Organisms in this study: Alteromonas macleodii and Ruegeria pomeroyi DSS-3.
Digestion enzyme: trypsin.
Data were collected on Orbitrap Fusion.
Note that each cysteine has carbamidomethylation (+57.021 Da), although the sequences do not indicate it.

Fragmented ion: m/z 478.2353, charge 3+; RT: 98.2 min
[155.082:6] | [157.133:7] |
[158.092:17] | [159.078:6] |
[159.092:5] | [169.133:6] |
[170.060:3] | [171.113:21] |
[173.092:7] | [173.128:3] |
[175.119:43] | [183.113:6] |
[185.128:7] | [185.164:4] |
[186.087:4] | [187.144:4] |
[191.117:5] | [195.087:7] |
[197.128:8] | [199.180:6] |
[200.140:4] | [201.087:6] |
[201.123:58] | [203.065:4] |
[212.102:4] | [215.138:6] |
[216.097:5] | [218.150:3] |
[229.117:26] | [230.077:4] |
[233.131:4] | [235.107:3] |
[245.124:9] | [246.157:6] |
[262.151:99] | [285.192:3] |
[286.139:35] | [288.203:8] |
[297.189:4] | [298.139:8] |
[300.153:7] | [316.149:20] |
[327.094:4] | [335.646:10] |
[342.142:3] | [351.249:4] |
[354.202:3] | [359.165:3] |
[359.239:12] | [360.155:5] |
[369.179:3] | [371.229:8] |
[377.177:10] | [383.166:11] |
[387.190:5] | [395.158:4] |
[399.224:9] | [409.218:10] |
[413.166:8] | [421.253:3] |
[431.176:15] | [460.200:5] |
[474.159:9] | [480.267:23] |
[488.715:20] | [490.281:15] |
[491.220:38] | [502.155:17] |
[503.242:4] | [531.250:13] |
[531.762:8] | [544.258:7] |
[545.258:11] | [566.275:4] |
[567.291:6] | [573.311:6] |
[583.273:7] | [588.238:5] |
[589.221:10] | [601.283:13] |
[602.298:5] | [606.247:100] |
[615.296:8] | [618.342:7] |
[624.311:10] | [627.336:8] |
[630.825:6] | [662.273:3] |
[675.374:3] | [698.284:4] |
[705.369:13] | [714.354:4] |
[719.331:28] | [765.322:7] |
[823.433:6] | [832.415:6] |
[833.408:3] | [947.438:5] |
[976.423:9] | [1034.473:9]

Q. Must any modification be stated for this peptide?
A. No, there is none to report.

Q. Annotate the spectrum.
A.
y1	175.119
y2	262.151
y3	377.177
y4	491.220
y5	606.247
y6	719.331
y7	832.415
y8	947.438
y9	1034.473
b2	171.113
b3	286.139
b4	399.224
b6	601.283
y1-NH3	158.092
y2-NH3	245.124
y3-H2O	359.165
y3-NH3	360.155
y5-H2O	588.238
y5-NH3	589.221
b6-H2O	583.273
a4	371.229
int(LS-CO)	173.128
int(LS-H2O)	183.113
int(LS)	201.123
int(SD)	203.065
int(DL)	229.117
int(DN)	230.077
int(DLS-H2O)	298.139
int(DLS)	316.149
int(DLSD)	431.176

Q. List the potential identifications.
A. AVDLSDLIDNDSR
Confidence in the match: 0.99
Apparently also in the isolation window: HGPDRSDPGGLLSQMLAR (4+, m/z 477.49): b2 195.087, y2 246.157, y3 359.239, y4 490.281, y5 618.342, y6 705.369, b7 765.322, b10 976.423